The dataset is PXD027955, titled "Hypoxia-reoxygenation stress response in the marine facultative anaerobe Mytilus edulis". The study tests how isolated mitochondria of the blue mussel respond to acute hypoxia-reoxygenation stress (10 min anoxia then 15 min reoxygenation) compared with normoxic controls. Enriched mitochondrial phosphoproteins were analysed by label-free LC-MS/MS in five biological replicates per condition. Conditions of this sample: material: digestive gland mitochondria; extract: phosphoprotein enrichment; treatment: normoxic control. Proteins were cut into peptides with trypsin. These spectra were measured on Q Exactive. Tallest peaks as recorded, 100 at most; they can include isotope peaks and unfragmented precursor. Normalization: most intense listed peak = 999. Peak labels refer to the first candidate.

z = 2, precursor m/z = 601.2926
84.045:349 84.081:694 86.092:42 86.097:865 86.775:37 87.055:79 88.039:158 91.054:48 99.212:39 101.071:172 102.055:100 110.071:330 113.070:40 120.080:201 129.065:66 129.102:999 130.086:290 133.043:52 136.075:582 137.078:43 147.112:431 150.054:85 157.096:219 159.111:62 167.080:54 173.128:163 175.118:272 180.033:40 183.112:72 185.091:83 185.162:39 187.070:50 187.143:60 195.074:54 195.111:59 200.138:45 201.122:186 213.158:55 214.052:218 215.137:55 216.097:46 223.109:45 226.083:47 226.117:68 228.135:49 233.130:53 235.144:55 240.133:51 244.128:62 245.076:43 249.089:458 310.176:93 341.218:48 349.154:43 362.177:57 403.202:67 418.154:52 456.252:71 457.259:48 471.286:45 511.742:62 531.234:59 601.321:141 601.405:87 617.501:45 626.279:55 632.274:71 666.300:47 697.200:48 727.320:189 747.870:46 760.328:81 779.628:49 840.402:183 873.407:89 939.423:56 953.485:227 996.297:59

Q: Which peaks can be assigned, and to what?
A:
147.11,y1 +K
310.18,y2 +Y
626.28,y5 +NSD
727.32,y6 +T
840.40,y7 +I
953.49,y8 +I
249.09,b2 +TM(ox)
362.18,b3 +I
129.10,y1-H2O
130.09,y1-NH3
185.09,b2-CH4SO
418.15,int. TNSD
84.08,K-NH3 immonium
86.10,L/I immonium
87.06,N immonium
88.04,D immonium
136.08,Y immonium
137.08,Y immonium iso1

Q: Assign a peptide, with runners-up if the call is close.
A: TM(ox)IITNSDYK
Estimated confidence: 0.99

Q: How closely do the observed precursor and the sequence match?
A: The deviation from the calculated m/z of 601.2921 is +0.8 ppm.

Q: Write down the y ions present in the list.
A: y1, y2, y5, y6, y7 and y8.